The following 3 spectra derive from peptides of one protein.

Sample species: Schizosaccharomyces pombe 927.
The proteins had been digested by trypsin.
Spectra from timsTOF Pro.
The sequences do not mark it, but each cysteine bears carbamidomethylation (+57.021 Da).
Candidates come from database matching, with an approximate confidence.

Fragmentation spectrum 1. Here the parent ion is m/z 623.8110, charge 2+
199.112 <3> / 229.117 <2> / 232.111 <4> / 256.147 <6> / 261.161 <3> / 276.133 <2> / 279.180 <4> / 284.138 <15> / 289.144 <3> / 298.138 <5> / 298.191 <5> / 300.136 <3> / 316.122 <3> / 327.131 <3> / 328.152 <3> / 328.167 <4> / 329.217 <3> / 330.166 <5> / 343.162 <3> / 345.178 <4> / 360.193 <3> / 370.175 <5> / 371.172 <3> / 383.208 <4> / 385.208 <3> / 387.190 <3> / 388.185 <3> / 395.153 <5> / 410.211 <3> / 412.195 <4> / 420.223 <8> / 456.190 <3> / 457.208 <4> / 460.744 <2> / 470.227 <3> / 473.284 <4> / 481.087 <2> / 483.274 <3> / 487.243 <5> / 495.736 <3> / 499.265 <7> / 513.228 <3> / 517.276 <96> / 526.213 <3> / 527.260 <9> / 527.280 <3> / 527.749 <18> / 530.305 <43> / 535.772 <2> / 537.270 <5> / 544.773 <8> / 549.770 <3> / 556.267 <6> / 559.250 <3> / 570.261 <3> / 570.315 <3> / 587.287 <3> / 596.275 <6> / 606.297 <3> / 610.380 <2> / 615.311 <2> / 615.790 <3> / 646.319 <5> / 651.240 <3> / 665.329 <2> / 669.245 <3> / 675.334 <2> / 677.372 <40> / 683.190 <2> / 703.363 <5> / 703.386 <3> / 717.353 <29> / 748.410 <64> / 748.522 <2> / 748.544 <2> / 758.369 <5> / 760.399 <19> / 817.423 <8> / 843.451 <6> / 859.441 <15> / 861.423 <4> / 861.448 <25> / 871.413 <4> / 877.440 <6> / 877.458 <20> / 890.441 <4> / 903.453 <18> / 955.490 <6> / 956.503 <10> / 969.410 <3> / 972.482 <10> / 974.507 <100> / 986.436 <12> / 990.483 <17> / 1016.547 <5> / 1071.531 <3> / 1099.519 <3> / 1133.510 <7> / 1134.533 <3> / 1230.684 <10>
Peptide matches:
#1 SANPEAFGLNAR	0.99
Fragment ions:
  276.133 AFG internal
  298.138 PEA internal
  360.193 y3
  370.175 b4
  473.284 y4
  530.305 y5
  535.772 y10-H2O++
  544.773 y10++
  570.261 b6
  615.311 prec-NH3++
  677.372 y6
  748.410 y7
  859.441 y8-H2O
  877.458 y8
  956.503 y9-H2O
  974.507 y9
  1071.531 y10-NH3
Likely interfering peptide: SAVETGSVPWSK [z=2] - b4 387.190, y3 420.223, y4 517.276, y7 760.399, y8 861.448, y9 990.483

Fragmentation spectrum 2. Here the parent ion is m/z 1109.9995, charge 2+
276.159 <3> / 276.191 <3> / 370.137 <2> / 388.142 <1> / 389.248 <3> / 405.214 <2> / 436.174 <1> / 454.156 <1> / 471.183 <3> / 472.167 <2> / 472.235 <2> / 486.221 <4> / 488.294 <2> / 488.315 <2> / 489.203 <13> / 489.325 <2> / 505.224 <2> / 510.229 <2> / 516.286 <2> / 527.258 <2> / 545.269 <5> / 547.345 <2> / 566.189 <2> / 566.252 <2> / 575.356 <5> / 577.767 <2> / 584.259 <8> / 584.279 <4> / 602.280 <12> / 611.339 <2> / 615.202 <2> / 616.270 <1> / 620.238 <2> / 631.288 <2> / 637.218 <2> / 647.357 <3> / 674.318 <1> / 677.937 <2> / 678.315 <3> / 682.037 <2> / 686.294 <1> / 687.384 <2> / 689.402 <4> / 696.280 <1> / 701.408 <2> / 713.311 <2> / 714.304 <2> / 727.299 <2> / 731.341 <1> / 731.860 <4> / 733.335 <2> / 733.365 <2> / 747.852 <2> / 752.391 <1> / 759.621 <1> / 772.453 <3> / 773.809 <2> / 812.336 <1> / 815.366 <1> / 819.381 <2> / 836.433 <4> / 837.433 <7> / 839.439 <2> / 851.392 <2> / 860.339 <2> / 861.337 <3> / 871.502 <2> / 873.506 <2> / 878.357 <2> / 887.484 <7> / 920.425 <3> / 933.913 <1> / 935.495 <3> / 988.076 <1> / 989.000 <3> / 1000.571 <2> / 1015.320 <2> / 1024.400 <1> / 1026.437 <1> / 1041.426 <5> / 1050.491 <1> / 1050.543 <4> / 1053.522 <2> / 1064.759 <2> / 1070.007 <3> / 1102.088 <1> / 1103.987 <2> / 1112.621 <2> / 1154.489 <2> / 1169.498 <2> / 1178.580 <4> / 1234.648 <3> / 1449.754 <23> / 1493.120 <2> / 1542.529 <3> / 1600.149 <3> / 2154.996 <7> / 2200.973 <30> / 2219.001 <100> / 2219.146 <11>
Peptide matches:
#1 ASDNTIEM[Oxidation]YQDVM[Oxidation]NSVLTR	0.99
Fragment ions:
  370.137 b4-H2O
  388.142 b4
  389.248 y3
  471.183 b5-H2O
  472.167 b5-NH3
  488.315 y4
  489.203 b5
  575.356 y5
  584.259 b6-H2O
  602.280 b6
  689.402 y6
  713.311 b7-H2O
  714.304 b7-NH3
  836.433 y7
  860.339 b8-H2O
  861.337 b8-NH3
  871.502 y8-CH4SO
  878.357 b8
  935.495 y8
  1024.400 b9-NH3
  1041.426 b9
  1050.543 y9
  1169.498 b10
  1178.580 y10
  2219.001 prec

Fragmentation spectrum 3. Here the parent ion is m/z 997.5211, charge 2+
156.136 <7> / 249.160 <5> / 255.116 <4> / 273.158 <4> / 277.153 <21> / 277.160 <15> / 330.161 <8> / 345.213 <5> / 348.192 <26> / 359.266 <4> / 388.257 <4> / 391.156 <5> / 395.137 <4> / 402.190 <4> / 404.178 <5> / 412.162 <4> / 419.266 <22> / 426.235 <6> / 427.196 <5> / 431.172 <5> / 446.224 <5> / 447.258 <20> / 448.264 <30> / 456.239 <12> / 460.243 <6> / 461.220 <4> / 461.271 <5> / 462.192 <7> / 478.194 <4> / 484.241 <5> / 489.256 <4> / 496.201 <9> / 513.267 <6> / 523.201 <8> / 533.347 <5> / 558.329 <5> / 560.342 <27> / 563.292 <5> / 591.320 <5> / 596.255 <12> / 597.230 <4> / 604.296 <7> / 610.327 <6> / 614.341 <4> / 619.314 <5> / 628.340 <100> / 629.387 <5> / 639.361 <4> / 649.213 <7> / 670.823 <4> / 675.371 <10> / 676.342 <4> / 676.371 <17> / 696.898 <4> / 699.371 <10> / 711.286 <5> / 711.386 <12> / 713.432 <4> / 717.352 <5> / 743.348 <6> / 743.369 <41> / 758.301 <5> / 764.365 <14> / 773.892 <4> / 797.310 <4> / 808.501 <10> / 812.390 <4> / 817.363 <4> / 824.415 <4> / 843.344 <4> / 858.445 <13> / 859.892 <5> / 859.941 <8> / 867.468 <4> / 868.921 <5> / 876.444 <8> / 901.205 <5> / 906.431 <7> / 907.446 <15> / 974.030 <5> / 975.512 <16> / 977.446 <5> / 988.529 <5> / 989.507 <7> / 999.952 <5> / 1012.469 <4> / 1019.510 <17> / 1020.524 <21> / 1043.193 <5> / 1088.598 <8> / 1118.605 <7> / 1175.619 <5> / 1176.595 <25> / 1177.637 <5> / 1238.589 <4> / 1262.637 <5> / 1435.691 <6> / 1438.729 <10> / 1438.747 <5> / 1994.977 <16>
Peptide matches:
#1 YIAVIDGSGVLYDPAGLDR	0.99
Fragment ions:
  249.160 a2
  277.153 b2
  348.192 b3
  419.266 a4
  447.258 b4
  560.342 b5
  610.327 y6-H2O
  628.340 y6
  675.371 b6
  743.369 y7
  858.445 b9-H2O
  876.444 b9
  906.431 y8
  975.512 b10
  1019.510 y9
  1088.598 b11
  1175.619 y11
  1262.637 y12

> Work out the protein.
Probable NAD-specific glutamate dehydrogenase (gdh2, Q9USN5).

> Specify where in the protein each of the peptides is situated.
ASDNTIEMYQDVMNSVLTR (283-301), SANPEAFGLNAR (617-628), YIAVIDGSGVLYDPAGLDR (796-814).

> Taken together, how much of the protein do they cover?
Together they cover 50 out of 1106 residues (5%).